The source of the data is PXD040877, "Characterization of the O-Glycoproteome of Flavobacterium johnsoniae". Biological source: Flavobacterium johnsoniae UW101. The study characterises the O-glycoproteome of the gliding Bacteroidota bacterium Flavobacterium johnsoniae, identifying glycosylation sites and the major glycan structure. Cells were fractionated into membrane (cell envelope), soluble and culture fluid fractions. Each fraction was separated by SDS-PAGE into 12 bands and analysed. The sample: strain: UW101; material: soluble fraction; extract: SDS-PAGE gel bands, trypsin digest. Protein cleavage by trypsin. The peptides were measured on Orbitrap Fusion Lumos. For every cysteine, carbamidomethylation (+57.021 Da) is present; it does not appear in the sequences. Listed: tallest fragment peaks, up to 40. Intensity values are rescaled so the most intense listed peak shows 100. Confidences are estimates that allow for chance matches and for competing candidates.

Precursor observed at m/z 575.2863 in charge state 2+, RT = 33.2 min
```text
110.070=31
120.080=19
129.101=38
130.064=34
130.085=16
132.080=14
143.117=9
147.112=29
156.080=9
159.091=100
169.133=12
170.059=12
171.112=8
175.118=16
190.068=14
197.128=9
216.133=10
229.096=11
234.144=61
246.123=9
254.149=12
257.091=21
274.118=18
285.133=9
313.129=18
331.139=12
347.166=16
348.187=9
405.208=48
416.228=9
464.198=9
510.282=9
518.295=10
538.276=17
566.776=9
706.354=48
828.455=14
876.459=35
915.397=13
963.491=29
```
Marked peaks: 147.112 -> y(1), 234.144 -> y(2), 348.187 -> y(3), 405.208 -> y(4), 518.295 -> y(5), 706.354 -> y(7), 876.459 -> y(9), 963.491 -> y(10), 274.118 -> b(2), 331.139 -> b(3), 129.101 -> y(1)-H2O, 130.085 -> y(1)-NH3, 216.133 -> y(2)-H2O, 313.129 -> b(3)-H2O, 246.123 -> a(2), 566.776 -> prec-NH3^2, 143.117 -> int GI-CO, 171.112 -> int GI, 159.091 -> imm W
Candidate sequences:
* WSGIMGIGNSK (confidence 99%)
Molecular formula: C50H80N14O15S; Cleavages seen: 9 of 10; Measured neutral mass: 1148.558 Da